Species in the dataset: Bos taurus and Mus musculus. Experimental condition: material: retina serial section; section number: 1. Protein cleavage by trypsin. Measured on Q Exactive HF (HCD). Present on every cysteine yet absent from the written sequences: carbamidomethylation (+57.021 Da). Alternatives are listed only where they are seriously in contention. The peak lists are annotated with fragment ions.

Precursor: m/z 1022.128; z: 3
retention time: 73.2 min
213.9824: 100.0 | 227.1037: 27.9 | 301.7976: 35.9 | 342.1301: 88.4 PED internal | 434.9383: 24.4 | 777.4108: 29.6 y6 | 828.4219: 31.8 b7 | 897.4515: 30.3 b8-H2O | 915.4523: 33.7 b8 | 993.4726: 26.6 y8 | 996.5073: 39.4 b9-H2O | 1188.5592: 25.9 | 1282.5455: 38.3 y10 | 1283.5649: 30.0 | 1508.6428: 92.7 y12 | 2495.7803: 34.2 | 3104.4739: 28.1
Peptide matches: {"YLHTALESVSNPEDPECESEGW[+31.9898]LLEK": 0.35}
Precursor neutral mass: 3063.362 Da